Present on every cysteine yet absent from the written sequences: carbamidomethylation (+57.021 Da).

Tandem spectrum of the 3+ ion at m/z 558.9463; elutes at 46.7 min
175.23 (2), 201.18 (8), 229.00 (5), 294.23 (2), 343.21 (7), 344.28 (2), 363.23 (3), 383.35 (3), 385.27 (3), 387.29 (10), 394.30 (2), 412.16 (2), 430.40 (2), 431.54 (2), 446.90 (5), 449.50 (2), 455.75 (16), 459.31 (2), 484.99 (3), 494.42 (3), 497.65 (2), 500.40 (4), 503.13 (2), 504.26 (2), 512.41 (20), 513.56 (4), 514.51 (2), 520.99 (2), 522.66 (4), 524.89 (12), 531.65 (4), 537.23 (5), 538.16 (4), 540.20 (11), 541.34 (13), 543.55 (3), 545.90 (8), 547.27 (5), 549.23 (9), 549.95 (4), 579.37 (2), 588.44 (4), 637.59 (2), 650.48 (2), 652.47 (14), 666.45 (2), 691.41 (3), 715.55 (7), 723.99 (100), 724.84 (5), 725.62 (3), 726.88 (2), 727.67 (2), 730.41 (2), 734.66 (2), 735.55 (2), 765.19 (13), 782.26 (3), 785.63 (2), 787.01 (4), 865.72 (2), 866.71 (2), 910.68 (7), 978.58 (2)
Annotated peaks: 537.23 (y(4)); 652.47 (y(5)); 540.20 (y(10)(2+)); 588.44 (y(11)(2+)); 666.45 (y(12)(2+)); 723.99 (y(13)(2+)); 500.40 (b(4)); 363.23 (b(7)(2+)); 910.68 (b(9)); 455.75 (b(9)(2+)); 512.41 (b(10)(2+)); 691.41 (b(13)(2+)); 201.18 (a(2)); 765.19 (b(14)(2+) or y(6))
Peptide: DIDRPGAGQLDGWFK
Confidence in the match: 99%
PTMs: none | Monoisotopic mass: 1673.8162 Da | Precursor mass error: +0.5 ppm | Share of listed intensity explained: 54% | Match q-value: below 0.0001

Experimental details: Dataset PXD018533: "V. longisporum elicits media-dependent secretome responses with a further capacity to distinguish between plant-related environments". The sample was obtained from Verticillium longisporum. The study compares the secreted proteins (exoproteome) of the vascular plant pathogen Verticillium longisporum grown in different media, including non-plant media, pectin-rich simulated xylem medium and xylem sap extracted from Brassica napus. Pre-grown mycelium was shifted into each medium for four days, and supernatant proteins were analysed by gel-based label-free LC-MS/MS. Recorded for this sample: strain: Vl43; material: culture supernatant (exoproteome); medium: simulated xylem medium; time: 4 days in test medium after 4 days pre-culture. Proteins were proteolysed with trypsin. Data were collected with CID fragmentation on LTQ Orbitrap Velos. Fragments were measured at unit resolution, so match them within 0.5 m/z.